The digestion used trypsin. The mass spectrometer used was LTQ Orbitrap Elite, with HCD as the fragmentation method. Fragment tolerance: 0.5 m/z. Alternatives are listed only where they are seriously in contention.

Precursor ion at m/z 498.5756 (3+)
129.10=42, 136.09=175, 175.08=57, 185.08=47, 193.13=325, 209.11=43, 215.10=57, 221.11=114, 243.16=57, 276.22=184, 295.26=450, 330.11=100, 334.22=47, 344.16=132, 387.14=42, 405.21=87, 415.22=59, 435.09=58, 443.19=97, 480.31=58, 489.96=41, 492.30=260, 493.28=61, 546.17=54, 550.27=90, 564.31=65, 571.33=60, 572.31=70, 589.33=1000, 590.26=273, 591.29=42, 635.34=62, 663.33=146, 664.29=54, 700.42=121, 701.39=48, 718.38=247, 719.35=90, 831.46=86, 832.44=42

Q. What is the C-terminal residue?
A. Arginine [R].

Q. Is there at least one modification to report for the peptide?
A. No modifications to list.

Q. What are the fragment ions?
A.
136.09 imm Y
175.08 y1
193.13 a2
221.11 b2
276.22 y2
295.26 y5++
334.22 b3
387.14 y3-H2O
405.21 y3
492.30 y4
493.28 y4 isotope
546.17 b5-H2O
564.31 b5
571.33 y5-H2O
589.33 y5
590.26 y5 isotope
663.33 b6
664.29 b6 isotope
718.38 y6
719.35 y6 isotope
831.46 y7
832.44 y7 isotope

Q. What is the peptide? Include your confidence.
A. GYIDDVIEPSETR (99%)